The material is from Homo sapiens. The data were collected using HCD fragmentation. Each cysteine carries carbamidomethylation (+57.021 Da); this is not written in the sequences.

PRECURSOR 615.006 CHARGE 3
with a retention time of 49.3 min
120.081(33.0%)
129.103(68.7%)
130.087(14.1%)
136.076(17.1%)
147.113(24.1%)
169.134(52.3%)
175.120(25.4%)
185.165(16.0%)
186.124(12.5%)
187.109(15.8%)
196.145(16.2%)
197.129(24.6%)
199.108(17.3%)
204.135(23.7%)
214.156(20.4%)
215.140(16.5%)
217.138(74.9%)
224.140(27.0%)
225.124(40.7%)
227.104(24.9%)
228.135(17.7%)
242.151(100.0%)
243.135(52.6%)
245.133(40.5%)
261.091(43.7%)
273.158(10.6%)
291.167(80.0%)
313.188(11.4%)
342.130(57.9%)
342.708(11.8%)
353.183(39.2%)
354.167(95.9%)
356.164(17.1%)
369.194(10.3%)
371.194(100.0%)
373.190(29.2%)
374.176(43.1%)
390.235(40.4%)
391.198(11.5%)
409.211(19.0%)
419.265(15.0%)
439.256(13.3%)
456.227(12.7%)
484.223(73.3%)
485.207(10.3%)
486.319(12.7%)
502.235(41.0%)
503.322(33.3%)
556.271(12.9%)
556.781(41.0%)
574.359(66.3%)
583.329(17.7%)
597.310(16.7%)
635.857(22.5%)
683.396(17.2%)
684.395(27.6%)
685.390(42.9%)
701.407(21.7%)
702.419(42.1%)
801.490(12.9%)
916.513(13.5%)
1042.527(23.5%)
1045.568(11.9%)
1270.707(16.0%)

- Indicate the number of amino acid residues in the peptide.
  The peptide is 17 residues long.

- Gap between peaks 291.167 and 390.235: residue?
  Gap 99.068: valine (V), residue mass 99.068.

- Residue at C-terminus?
  K = lysine.

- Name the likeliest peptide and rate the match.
  KIMLNTPEDVQALVSGK (very strong, 99%)

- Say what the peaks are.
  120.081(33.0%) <?>
129.103(68.7%) <y(1)-H2O>
130.087(14.1%) <y(1)-NH3>
136.076(17.1%) <?>
147.113(24.1%) <y(1)>
169.134(52.3%) <?>
175.120(25.4%) <?>
185.165(16.0%) <?>
186.124(12.5%) <y(2)-H2O>
187.109(15.8%) <y(2)-NH3>
196.145(16.2%) <?>
197.129(24.6%) <?>
199.108(17.3%) <?>
204.135(23.7%) <y(2)>
214.156(20.4%) <?>
215.140(16.5%) <?>
217.138(74.9%) <?>
224.140(27.0%) <?>
225.124(40.7%) <?>
227.104(24.9%) <?>
228.135(17.7%) <?>
242.151(100.0%) <?>
243.135(52.6%) <?>
245.133(40.5%) <?>
261.091(43.7%) <?>
273.158(10.6%) <y(3)-H2O>
291.167(80.0%) <y(3)>
313.188(11.4%) <internal QAL>
342.130(57.9%) <internal PED>
342.708(11.8%) <y(7)-H2O 2+>
353.183(39.2%) <?>
354.167(95.9%) <?>
356.164(17.1%) <?>
369.194(10.3%) <?>
371.194(100.0%) <?>
373.190(29.2%) <?>
374.176(43.1%) <?>
390.235(40.4%) <y(4)>
391.198(11.5%) <?>
409.211(19.0%) <?>
419.265(15.0%) <?>
439.256(13.3%) <?>
456.227(12.7%) <?>
484.223(73.3%) <?>
485.207(10.3%) <?>
486.319(12.7%) <b(4)>
502.235(41.0%) <?>
503.322(33.3%) <y(5)>
556.271(12.9%) <?>
556.781(41.0%) <?>
574.359(66.3%) <y(6)>
583.329(17.7%) <b(5)-NH3>
597.310(16.7%) <?>
635.857(22.5%) <?>
683.396(17.2%) <b(6)-H2O>
684.395(27.6%) <?>
685.390(42.9%) <y(7)-NH3>
701.407(21.7%) <b(6)>
702.419(42.1%) <y(7)>
801.490(12.9%) <y(8)>
916.513(13.5%) <y(9)>
1042.527(23.5%) <b(9)>
1045.568(11.9%) <y(10)>
1270.707(16.0%) <?>

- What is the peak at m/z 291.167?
  m/z 291.167 is assigned as y(3), that is, the last 3 residues (SGK), charge 1+.